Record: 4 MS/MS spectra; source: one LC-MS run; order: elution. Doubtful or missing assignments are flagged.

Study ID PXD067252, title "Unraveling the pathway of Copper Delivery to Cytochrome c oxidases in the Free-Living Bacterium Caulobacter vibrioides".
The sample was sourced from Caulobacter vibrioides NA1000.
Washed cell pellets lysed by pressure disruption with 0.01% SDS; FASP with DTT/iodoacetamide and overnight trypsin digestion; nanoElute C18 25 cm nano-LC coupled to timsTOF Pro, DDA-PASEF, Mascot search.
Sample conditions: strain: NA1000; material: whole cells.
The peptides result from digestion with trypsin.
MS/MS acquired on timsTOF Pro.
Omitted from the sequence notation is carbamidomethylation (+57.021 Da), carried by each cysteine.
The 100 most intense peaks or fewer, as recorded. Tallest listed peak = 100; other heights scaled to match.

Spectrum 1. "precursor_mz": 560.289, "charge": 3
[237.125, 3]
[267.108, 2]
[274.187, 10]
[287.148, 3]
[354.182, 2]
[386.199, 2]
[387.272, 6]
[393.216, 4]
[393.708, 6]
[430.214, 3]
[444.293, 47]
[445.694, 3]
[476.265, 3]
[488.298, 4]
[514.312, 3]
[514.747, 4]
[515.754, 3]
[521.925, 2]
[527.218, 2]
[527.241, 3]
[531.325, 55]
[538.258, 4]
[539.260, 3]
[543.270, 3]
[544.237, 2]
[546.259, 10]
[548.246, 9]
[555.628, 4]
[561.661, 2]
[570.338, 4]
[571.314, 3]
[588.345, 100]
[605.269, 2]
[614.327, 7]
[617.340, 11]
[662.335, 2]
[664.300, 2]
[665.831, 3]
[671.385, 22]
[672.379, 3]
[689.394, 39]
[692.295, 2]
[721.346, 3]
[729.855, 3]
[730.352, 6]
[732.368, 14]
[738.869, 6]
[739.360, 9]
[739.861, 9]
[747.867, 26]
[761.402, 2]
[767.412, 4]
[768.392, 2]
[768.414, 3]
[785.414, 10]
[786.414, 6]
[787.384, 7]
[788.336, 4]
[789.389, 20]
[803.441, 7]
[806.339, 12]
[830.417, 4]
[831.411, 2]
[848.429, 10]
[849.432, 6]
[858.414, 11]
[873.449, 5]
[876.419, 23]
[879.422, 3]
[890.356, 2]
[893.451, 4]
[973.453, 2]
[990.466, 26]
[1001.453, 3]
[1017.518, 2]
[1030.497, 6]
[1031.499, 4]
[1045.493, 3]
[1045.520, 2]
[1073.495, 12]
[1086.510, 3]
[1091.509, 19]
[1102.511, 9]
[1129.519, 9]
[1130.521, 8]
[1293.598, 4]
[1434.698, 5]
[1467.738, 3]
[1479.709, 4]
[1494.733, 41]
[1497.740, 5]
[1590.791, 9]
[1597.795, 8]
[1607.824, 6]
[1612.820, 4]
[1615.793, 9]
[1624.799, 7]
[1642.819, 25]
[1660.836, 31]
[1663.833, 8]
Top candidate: ALFREDGSNTGSGLVR - 99%
Modified residues: none; Chemical formula: C70H115N23O25; Bond coverage: 13 of 15; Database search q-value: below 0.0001; Organism: Caulobacter vibrioides; Order not fixed by the main ion series: F3-R4, V15-R16
Assignments: y2 = 274.187; y3 = 387.272; y8-H2O++ = 393.216; y8-NH3++ = 393.708; y4 = 444.293; b4 = 488.298; y5 = 531.325; b10++ = 546.259; FRED internal = 548.246; y6-H2O = 570.338; y6-NH3 = 571.314; y6 = 588.345; b5 = 617.340; y7-H2O = 671.385; y7 = 689.394; b6 = 732.368; y14-H2O++ = 738.869; y14-NH3++ = 739.360; y14-NH3++ iso1 = 739.861; y14++ = 747.867; b7 = 789.389; y8 = 803.441; a8 = 848.429; a8 iso1 = 849.432; b8-H2O = 858.414; y9-NH3 = 873.449; b8 = 876.419; b9 = 990.466; y11-NH3 = 1045.493; b10-H2O = 1073.495; b10 = 1091.509; y14 = 1494.733; y15-NH3 = 1590.791; y15 = 1607.824

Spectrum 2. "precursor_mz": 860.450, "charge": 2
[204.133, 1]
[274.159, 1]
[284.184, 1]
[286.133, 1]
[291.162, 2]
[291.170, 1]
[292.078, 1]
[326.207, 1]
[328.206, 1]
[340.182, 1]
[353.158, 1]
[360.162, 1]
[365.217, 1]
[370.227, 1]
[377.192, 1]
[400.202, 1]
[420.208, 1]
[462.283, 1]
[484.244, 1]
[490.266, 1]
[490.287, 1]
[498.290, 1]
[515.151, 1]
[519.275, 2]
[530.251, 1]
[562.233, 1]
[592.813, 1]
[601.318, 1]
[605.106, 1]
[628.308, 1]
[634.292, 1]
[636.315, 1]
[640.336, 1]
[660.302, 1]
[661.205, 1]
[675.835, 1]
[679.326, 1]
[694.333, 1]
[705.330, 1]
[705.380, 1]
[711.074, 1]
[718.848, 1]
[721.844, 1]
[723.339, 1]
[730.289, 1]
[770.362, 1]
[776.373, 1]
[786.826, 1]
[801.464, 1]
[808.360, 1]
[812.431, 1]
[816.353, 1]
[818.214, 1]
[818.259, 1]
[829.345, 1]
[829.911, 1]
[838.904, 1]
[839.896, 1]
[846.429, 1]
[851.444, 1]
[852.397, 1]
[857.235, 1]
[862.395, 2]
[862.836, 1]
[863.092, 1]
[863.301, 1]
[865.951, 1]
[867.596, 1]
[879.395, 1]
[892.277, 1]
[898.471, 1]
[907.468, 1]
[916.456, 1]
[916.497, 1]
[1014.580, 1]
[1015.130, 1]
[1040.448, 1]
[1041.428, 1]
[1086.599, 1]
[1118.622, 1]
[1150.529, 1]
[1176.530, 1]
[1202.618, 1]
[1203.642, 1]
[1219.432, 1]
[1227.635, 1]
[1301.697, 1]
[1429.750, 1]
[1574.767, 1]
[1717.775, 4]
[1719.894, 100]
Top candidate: IGYRPEISVADVESGK - 60%
Assignments: y2 = 204.133; y3 = 291.170; y4 = 420.208; y5 = 519.275; b11-NH3++ = 592.813; b11++ = 601.318; y6 = 634.292; y7 = 705.330; b7-NH3 = 812.431; p-H2O++ = 851.444; b8-H2O = 898.471; b8 = 916.497; b10 = 1086.599; b13 = 1429.750; p = 1719.894

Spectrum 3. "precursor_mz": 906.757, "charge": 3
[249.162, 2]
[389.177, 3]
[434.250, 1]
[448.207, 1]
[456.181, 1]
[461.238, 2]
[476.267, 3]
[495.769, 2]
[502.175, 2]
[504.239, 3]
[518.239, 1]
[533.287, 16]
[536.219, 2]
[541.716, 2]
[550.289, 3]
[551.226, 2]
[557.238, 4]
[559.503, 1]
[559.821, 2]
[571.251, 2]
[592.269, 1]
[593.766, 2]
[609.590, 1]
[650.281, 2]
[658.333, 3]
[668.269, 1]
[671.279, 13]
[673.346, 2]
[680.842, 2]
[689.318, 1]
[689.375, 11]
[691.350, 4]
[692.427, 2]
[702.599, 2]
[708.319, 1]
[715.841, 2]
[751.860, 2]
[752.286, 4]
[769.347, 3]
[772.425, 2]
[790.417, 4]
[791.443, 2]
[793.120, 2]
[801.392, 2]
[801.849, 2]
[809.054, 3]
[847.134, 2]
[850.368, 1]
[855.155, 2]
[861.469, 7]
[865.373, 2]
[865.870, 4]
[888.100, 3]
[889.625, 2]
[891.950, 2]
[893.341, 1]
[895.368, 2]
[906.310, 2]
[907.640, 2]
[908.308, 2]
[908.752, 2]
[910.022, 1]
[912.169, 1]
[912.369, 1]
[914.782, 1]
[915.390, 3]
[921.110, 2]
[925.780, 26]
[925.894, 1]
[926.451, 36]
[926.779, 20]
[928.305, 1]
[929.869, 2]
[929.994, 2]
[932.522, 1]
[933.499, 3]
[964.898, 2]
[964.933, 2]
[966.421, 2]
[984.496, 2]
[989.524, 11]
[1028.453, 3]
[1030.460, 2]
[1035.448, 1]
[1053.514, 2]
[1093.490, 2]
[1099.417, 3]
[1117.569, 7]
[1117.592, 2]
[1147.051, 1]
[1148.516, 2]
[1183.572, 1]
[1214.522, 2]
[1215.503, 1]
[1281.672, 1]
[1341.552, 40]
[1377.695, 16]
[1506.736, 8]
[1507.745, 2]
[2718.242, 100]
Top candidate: M[Oxidation]ESHNHPSYIEPYQGAATGVGGIMR - 99%
Modified residues: oxidation on M1; Chemical formula: C116H176N34O38S2; Bond coverage: 12 of 24; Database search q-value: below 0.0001; Organism: Caulobacter vibrioides; Order not fixed by the main ion series: M1-H6, P7-S8, P12-Y13, G15-A16, G19-V20, G22-R25
Assignments: PSYI internal = 461.238; y4 = 476.267; y5 = 533.287; y12-H2O++ = 550.289; b11++ = 671.279; y14-NH3++ = 680.842; y7 = 689.375; b6 = 752.286; y8-H2O = 772.425; y8 = 790.417; y9 = 861.469; b14++ = 865.373; y17++ = 891.950; y18-H2O++ = 926.451; b17++ = 964.898; y11 = 989.524; b19-NH3++ = 1035.448; b20++ = 1093.490; b9 = 1099.417; y12 = 1117.569; b10-CH4SO = 1148.516; b11 = 1341.552; y14 = 1377.695; y15 = 1506.736; y15 iso1 = 1507.745; p = 2718.242

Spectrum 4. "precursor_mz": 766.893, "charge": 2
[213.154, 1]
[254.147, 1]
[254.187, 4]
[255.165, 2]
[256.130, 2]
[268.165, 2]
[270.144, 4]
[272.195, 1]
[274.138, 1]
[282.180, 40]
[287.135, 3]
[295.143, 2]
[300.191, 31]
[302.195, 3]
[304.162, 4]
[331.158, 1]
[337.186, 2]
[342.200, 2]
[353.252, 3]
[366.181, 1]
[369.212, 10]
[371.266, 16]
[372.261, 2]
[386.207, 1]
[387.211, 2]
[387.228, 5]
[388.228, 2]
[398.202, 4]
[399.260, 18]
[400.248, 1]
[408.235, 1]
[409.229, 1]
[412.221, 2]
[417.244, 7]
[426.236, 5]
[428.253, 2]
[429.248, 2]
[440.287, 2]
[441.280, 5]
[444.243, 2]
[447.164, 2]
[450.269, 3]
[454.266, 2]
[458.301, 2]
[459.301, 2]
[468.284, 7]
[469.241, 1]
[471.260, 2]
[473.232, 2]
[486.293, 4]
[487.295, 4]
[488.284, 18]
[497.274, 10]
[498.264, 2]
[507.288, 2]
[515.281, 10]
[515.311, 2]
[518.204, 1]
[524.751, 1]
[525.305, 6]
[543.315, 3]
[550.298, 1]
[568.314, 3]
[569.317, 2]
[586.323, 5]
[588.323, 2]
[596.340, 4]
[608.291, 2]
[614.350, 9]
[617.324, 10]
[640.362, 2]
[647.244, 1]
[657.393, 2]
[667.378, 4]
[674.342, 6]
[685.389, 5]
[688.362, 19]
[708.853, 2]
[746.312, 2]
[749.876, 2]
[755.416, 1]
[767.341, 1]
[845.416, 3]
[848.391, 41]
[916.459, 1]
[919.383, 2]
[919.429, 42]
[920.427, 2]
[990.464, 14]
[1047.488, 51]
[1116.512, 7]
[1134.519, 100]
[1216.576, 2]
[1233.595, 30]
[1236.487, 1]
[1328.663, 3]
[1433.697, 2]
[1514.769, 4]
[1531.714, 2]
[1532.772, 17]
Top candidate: VSLVSGAACAEALER - 99%
Modified residues: only the fixed ones; Chemical formula: C63H109N19O23S; Bond coverage: 12 of 14; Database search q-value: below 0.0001; Organism: Caulobacter vibrioides; Order not fixed by the main ion series: S2-L3, E14-R15
Assignments: a3 = 272.195; b3-H2O = 282.180; y2-NH3 = 287.135; b3 = 300.191; y2 = 304.162; a4 = 371.266; b4 = 399.260; y3 = 417.244; b5-H2O = 468.284; y4-NH3 = 471.260; b5 = 486.293; y4 = 488.284; b6-H2O = 525.305; b6 = 543.315; b7-H2O = 596.340; y12-H2O++ = 608.291; b7 = 614.350; y5 = 617.324; a8 = 657.393; b8-H2O = 667.378; b8 = 685.389; y6 = 688.362; b9 = 845.416; y7 = 848.391; b10 = 916.459; y8 = 919.429; y8 iso1 = 920.427; y9 = 990.464; y10 = 1047.488; y11-H2O = 1116.512; y11 = 1134.519; y12-NH3 = 1216.576; y12 = 1233.595; y13-H2O = 1328.663; y14 = 1433.697; p = 1532.772